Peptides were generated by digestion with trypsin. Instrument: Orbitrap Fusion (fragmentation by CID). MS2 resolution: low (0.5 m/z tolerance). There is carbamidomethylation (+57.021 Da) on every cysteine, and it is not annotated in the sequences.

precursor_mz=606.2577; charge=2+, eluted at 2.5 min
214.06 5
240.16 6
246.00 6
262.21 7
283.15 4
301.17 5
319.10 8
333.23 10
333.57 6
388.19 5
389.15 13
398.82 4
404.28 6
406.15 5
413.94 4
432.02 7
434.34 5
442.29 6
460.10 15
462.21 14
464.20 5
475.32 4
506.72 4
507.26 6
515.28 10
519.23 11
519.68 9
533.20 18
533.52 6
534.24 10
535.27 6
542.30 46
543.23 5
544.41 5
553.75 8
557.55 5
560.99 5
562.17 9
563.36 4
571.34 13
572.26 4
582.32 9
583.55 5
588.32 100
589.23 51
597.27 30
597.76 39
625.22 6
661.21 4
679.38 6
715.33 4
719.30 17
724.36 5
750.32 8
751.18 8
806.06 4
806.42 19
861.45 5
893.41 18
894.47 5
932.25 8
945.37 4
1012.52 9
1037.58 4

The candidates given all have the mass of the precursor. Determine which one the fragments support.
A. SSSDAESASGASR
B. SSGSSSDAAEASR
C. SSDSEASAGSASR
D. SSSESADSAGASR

The answer is B.

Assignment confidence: almost certain
What each peak is:
ion	m/z
y2	262.21
y3	333.23
y4	462.21
y5	533.20
y7	719.30
y8	806.42
y9	893.41
y11 2+	519.23
b4	319.10
b5	406.15
b8	679.38
b9	750.32
y5-H2O	515.28
b3-H2O	214.06
b4-H2O	301.17
b5-H2O	388.19
b5-NH3	389.15
b8-H2O	661.21
precursor-H2O 2+	597.27
y9 M+1	894.47